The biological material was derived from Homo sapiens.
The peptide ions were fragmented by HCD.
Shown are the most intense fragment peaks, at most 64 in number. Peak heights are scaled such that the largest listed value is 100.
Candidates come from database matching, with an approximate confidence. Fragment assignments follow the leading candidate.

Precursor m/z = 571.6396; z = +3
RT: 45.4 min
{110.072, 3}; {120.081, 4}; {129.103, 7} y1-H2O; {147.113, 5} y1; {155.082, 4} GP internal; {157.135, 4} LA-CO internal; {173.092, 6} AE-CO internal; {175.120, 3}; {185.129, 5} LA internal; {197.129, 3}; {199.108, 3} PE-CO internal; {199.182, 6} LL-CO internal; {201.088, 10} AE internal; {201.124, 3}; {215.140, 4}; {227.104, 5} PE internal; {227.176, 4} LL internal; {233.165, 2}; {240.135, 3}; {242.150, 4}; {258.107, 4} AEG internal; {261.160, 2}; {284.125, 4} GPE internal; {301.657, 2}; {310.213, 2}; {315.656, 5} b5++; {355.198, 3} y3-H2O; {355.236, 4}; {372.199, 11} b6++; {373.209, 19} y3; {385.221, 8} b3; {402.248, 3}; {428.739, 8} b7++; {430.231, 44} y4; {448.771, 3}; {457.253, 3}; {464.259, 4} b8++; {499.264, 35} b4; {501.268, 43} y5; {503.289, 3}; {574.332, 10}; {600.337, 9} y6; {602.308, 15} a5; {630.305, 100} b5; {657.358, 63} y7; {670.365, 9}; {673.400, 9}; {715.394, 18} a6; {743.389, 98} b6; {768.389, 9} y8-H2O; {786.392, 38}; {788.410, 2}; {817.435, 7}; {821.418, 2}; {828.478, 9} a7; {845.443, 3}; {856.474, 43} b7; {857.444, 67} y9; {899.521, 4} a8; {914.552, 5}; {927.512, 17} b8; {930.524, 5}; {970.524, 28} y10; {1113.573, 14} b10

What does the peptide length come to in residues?
16 residues in total.

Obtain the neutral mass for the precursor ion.
The m/z less the proton mass (1.00728), all multiplied by 3, is 1711.897 Da.

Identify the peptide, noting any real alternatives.
RLDNMLLAEGVAGPEK
ID confidence: high

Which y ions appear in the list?
y1, y3, y4, y5, y6, y7, y9 and y10.

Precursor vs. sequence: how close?
The error is +2.5 ppm, given a calculated m/z of 571.6382.